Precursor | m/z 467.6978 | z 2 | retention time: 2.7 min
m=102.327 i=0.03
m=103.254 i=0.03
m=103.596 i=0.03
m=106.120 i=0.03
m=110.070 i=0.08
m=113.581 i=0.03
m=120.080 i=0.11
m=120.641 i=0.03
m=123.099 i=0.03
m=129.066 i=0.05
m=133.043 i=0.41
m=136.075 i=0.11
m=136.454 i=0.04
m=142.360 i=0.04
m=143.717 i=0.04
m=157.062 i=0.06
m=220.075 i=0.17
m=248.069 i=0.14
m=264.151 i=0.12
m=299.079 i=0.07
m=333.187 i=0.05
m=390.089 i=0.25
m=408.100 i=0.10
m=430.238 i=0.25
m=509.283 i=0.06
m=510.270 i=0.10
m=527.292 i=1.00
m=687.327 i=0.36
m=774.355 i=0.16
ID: C[Carbamidomethyl]SC[Carbamidomethyl]PPGTR (confident)
Modified residues: carbamidomethylation on C1 and carbamidomethylation on C3; Calculated monoisotopic mass: 933.3797 Da; Bond coverage: 5 of 7; Order not fixed by the main ion series: G6-R8
Annotation: y(3) (333.187) | y(4) (430.238) | y(5) (527.292) | y(5)++ (264.151) | y(6) (687.327) | y(7) (774.355) | b(2) (248.069) | b(3) (408.100) | y(5)-H2O (509.283) | y(5)-NH3 (510.270) | b(3)-H2O (390.089) | a(1) (133.043) | a(2) (220.075)

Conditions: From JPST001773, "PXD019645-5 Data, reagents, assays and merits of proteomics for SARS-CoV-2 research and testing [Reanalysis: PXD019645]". Digested with trypsin. Mass spectrometer used: Orbitrap Fusion Lumos.